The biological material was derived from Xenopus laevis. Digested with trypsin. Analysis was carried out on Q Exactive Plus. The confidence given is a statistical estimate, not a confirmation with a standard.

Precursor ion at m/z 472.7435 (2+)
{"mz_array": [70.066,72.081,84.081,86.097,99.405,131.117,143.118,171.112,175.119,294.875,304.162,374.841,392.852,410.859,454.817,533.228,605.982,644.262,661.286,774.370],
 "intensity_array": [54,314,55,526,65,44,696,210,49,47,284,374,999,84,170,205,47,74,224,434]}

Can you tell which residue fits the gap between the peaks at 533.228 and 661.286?
Here the gap is 128.058, a match for glutamine (Q) with its residue mass of 128.059.

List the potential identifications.
AVLQNDER
Est. probability: 0.99

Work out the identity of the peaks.
72.081	imm V
86.097	imm L/I
143.118	a2
171.112	b2
175.119	y1
304.162	y2
533.228	y4
644.262	y5-NH3
661.286	y5
774.370	y6

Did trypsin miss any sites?
No missed sites.

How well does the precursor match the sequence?
By calculation the m/z is 472.7434, which means an error of +0.1 ppm.

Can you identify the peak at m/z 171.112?
m/z 171.112 is due to b2, that is, the first 2 residues (AV), charge 1+.

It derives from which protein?
Protein farnesyltransferase/geranylgeranyltransferase type-1 subunit alpha (fnta.S, A9ULW7), residues 98 to 105 (other genes whose proteins hold it: 1).